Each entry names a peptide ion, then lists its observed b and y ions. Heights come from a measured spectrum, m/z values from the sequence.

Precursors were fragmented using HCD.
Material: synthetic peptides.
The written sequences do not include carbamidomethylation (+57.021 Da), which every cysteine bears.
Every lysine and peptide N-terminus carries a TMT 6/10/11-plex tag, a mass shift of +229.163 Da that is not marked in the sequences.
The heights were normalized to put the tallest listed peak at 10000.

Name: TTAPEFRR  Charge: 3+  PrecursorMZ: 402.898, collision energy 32
(876.466 m/z, 600) <y7+>
(775.421 m/z, 600) <y6+>
(729.398 m/z, 4099) <b5+>
(704.384 m/z, 1600) <y5+>
(607.331 m/z, 500) <y4+>
(516.787 m/z, 600) <b7++>
(503.303 m/z, 7700) <b3+>
(478.288 m/z, 500) <y3+>
(438.737 m/z, 1300) <y7++>
(432.266 m/z, 5200) <b2+>
(388.214 m/z, 2000) <y6++>
(352.696 m/z, 2000) <y5++>
(331.218 m/z, 1700) <b1+>
(239.648 m/z, 10000) <y3++>
(175.119 m/z, 3501) <y1+>

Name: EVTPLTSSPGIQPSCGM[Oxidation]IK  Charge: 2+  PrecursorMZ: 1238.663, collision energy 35
(1606.813 m/z, 100) <y13+>
(1439.794 m/z, 1100) <b12+>
(1432.749 m/z, 700) <y11+>
(1335.696 m/z, 100) <y10+>
(1311.736 m/z, 1100) <b11+>
(1198.652 m/z, 1801) <b10+>
(1165.591 m/z, 600) <y8+>
(1141.630 m/z, 100) <b9+>
(1044.578 m/z, 2500) <b8+>
(1037.532 m/z, 2700) <y7+>
(957.545 m/z, 1600) <b7+>
(870.513 m/z, 2100) <b6+>
(769.466 m/z, 2800) <b5+>
(716.878 m/z, 100) <y11++>
(693.417 m/z, 400) <y4+>
(656.382 m/z, 300) <b4+>
(636.395 m/z, 100) <y3+>
(559.329 m/z, 10000) <b3+>
(489.360 m/z, 1400) <y2+>
(458.281 m/z, 6001) <b2+>
(376.276 m/z, 3899) <y1+>
(359.213 m/z, 6401) <b1+>

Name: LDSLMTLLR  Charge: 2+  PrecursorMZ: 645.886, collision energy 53
(948.518 m/z, 200) <y8+>
(890.485 m/z, 300) <b6+>
(833.491 m/z, 1200) <y7+>
(789.438 m/z, 3000) <b5+>
(658.397 m/z, 7002) <b4+>
(633.375 m/z, 400) <y5+>
(545.313 m/z, 10000) <b3+>
(502.335 m/z, 400) <y4+>
(458.281 m/z, 8198) <b2+>
(401.287 m/z, 700) <y3+>
(343.254 m/z, 2000) <b1+>
(288.203 m/z, 1100) <y2+>
(175.119 m/z, 9800) <y1+>

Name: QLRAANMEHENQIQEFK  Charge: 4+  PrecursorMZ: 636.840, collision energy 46
(1143.614 m/z, 1600) <b8+>
(1014.572 m/z, 700) <b7+>
(883.531 m/z, 1500) <b6+>
(780.445 m/z, 800) <y4+>
(769.488 m/z, 200) <b5+>
(705.362 m/z, 300) <b10++>
(652.387 m/z, 1400) <y3+>
(640.840 m/z, 1200) <b9++>
(632.840 m/z, 200) <y8++>
(572.311 m/z, 10000) <b8++>
(523.344 m/z, 3301) <y2+>
(508.591 m/z, 300) <b11+++>
(507.789 m/z, 2900) <b7++>
(471.313 m/z, 1000) <b2+>
(470.577 m/z, 200) <b10+++>
(442.269 m/z, 6299) <b6++>
(427.563 m/z, 700) <b9+++>
(385.248 m/z, 500) <b5++>
(376.276 m/z, 4600) <y1+>
(358.229 m/z, 2200) <b1+>
(349.729 m/z, 200) <b4++>
(314.211 m/z, 1100) <b3++>
(120.081 m/z, 1899) <imm. F>

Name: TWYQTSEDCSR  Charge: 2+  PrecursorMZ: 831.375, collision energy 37
(1400.599 m/z, 200) <b9+>
(1331.532 m/z, 2600) <y10+>
(1240.568 m/z, 2100) <b8+>
(1145.453 m/z, 2500) <y9+>
(1125.541 m/z, 700) <b7+>
(996.499 m/z, 700) <b6+>
(982.389 m/z, 1500) <y8+>
(909.467 m/z, 1300) <b5+>
(854.331 m/z, 2000) <y7+>
(808.419 m/z, 2800) <b4+>
(753.283 m/z, 1500) <y6+>
(680.361 m/z, 2900) <b3+>
(666.251 m/z, 400) <y5+>
(537.209 m/z, 2100) <y4+>
(517.297 m/z, 3601) <b2+>
(422.182 m/z, 10000) <y3+>
(331.218 m/z, 5498) <b1+>
(262.151 m/z, 800) <y2+>
(175.119 m/z, 2900) <y1+>

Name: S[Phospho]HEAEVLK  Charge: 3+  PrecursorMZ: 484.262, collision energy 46
(788.508 m/z, 300) <y5+>
(717.471 m/z, 300) <y4+>
(663.270 m/z, 400) <b3+>
(588.428 m/z, 1500) <y3+>
(534.227 m/z, 700) <b2+>
(489.360 m/z, 6699) <y2+>
(432.179 m/z, 200) <b5++>
(397.169 m/z, 1100) <b1+>
(376.276 m/z, 10000) <y1+>
(367.657 m/z, 1100) <b4++>
(332.139 m/z, 3601) <b3++>
(267.617 m/z, 3501) <b2++>

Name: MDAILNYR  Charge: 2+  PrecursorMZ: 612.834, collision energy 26
(1050.549 m/z, 2200) <b7+>
(887.486 m/z, 4500) <b6+>
(864.457 m/z, 3000) <y7+>
(773.443 m/z, 4099) <b5+>
(749.430 m/z, 10000) <y6+>
(678.393 m/z, 900) <y5+>
(660.359 m/z, 5200) <b4+>
(565.309 m/z, 900) <y4+>
(547.275 m/z, 2200) <b3+>
(476.238 m/z, 9600) <b2+>
(452.225 m/z, 500) <y3+>
(361.211 m/z, 2200) <b1+>
(338.182 m/z, 900) <y2+>
(175.119 m/z, 3999) <y1+>

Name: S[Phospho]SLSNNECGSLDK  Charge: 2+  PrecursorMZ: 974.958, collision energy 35
(1552.747 m/z, 300) <y12+>
(1465.715 m/z, 400) <y11+>
(1352.631 m/z, 900) <y10+>
(1265.599 m/z, 600) <y9+>
(1151.556 m/z, 600) <y8+>
(1041.445 m/z, 200) <b7+>
(1037.513 m/z, 700) <y7+>
(908.471 m/z, 2500) <y6+>
(798.360 m/z, 200) <b5+>
(748.440 m/z, 1801) <y5+>
(691.419 m/z, 900) <y4+>
(604.387 m/z, 1200) <y3+>
(597.285 m/z, 400) <b3+>
(491.303 m/z, 2000) <y2+>
(484.201 m/z, 300) <b2+>
(397.169 m/z, 1300) <b1+>
(376.276 m/z, 10000) <y1+>

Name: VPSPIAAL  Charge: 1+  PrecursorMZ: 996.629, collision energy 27
(865.534 m/z, 3000) <b7+>
(794.497 m/z, 2800) <b6+>
(723.460 m/z, 2900) <b5+>
(668.398 m/z, 10000) <y7+>
(571.345 m/z, 300) <y6+>
(513.323 m/z, 2900) <b3+>
(484.313 m/z, 2800) <y5+>
(426.291 m/z, 400) <b2+>
(329.239 m/z, 8301) <b1+>
(274.176 m/z, 100) <y3+>